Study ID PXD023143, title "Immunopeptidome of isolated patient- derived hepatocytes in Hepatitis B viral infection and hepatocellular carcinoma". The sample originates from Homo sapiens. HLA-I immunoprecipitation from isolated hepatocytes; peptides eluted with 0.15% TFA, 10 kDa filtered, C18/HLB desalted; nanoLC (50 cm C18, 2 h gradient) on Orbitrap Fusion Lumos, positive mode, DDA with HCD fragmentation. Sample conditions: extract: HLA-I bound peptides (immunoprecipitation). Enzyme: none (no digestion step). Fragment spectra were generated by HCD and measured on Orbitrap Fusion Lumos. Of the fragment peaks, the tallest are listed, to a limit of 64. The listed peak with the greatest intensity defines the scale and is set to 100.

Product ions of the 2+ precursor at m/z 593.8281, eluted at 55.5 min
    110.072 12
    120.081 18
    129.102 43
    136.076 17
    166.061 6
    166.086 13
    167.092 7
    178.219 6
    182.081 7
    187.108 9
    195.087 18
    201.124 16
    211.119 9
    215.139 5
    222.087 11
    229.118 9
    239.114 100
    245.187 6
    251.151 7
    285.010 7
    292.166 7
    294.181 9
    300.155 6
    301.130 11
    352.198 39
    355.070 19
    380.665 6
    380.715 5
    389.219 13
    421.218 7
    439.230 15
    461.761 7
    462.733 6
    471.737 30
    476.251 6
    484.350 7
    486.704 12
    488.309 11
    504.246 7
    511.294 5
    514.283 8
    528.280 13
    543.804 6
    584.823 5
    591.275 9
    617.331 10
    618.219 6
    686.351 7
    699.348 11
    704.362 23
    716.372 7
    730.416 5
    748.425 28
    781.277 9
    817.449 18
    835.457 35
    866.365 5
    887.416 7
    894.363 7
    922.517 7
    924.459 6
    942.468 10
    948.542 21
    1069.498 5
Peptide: THISPYKDLL (very strong, 99%)
Formula: C55H87N13O16 | Theoretical neutral mass: 1185.6394 Da | Intensity explained: 58% | Backbone bonds with an ion: 6 of 9 | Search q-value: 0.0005 | Observed mass: 1185.642 Da | Order not fixed by the main ion series: T1-H2, P5-Y6, K7-D8
What each peak is:
H immonium	110.072
Y immonium	136.076
internal IS	201.124
a2	211.119
internal DL	229.118
b2	239.114
y2	245.187
internal HI	251.151
internal YK	292.166
b3	352.198
internal PYK	389.219
b4-H2O	421.218
b4	439.230
b8-H2O²⁺	462.733
b8²⁺	471.737
internal SPYK	476.251
y4	488.309
internal PYKD	504.246
b9²⁺	528.280
precursor-H2O²⁺	584.823
internal PYKDL	617.331
b6	699.348
y6-H2O	730.416
y6	748.425
y7-H2O	817.449
y7	835.457
b8-H2O	924.459
b8	942.468
y8	948.542